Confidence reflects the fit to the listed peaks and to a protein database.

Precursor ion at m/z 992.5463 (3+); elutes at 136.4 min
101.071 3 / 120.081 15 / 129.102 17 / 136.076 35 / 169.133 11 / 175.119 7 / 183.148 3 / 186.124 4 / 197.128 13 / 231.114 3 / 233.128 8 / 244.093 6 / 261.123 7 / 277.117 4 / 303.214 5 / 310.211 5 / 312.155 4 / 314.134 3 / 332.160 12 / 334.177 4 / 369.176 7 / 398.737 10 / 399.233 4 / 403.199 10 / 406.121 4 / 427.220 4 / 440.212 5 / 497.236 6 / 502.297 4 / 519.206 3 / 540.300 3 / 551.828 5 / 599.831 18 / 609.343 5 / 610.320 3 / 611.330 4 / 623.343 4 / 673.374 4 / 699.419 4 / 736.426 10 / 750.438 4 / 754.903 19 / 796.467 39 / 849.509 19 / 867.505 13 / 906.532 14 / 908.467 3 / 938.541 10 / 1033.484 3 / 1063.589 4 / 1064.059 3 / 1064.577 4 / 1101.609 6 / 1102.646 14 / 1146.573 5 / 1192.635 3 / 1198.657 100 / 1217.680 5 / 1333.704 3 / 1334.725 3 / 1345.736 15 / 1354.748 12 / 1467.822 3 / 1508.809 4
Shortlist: {"VPLPSEILGPVDQYLGVPYAAPPIGEKR": 0.70, "PVLPSEILGPVDQYLGVPYAAPPIGEKR": 0.30}
Measured neutral mass: 2974.617 Da
Ion assignments under the best match: immonium Q = 101.071, immonium Y = 136.076, a2 = 169.133, y1 = 175.119, b2 = 197.128, PY-CO internal = 233.128, DQ internal = 244.093, PY internal = 261.123, y2 = 303.214, b3 = 310.211, PVD internal = 312.155, PSE internal = 314.134, PYA internal = 332.160, YLG internal = 334.177, GPVD internal = 369.176, y7^2 = 398.737, PYAA internal = 403.199, LPSE internal = 427.220, PVDQ internal = 440.212, PSEIL internal = 540.300, y11^2 = 599.831, b6 = 623.343, y6 = 699.419, b7 = 736.426, y7 = 796.467, b8 = 849.509, y8 = 867.505, b9 = 906.532, y9 = 938.541, y20^2 = 1064.059, y10 = 1101.609, b11 = 1102.646, y11 = 1198.657, b12 = 1217.680, y25^2 = 1333.704, b13 = 1345.736, y13 = 1354.748, y14 = 1467.822, b14 = 1508.809

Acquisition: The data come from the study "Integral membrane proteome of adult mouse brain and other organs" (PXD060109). The sample derives from Mus musculus. Recorded for this sample: genotype: wild type; material: forebrain; extract: integral membrane fraction (carbonate-extracted); time: adult. The proteins underwent trypsin digestion.